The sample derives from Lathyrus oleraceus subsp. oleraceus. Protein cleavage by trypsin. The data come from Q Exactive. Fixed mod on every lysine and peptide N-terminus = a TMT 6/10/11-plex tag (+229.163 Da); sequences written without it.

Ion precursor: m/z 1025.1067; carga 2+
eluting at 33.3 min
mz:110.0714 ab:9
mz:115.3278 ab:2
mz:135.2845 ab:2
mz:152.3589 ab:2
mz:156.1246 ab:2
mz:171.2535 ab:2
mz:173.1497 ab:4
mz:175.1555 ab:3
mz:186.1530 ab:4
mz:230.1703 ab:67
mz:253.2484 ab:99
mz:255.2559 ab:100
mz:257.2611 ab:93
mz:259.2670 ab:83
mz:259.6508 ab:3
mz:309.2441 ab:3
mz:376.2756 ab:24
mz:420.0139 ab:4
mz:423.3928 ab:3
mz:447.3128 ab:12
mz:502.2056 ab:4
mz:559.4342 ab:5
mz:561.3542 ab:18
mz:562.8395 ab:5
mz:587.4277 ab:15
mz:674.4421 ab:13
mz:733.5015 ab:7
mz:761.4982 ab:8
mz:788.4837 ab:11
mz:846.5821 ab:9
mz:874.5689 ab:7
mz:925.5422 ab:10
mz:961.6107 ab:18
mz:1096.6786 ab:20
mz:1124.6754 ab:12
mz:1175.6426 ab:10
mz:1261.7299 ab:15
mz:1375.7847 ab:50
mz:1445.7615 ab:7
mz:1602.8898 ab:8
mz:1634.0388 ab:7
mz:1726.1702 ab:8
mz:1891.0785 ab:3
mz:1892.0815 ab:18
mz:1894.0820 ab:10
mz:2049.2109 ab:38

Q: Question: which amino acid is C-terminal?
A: K = lysine.

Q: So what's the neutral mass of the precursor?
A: The calculation (m/z − 1.00728) × 2 returns 2048.199 Da.

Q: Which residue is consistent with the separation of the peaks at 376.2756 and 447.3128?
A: The step is 71.0372; alanine (A) has residue mass 71.0371 and matches it.

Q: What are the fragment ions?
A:
ion	m/z
H immonium	110.0714
whole tag	230.1703
y1+	376.2756
y2+	447.3128
int(SYHN)	502.2056
a1+	559.4342
y3+	561.3542
b6++	562.8395
b1+	587.4277
y4+	674.4421
a3+	733.5015
b3+	761.4982
y5+	788.4837
a4+	846.5821
b4+	874.5689
y6+	925.5422
b5+	961.6107
a6+	1096.6786
b6+	1124.6754
y8+	1175.6426
b7+	1261.7299
b8+	1375.7847
y11-NH3+	1445.7615
b10+	1602.8898
p+	2049.2109

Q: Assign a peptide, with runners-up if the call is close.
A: KSSISYHNINAK [0.99]

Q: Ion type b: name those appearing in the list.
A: b1, b3, b4, b5, b6, b7, b8 and b10.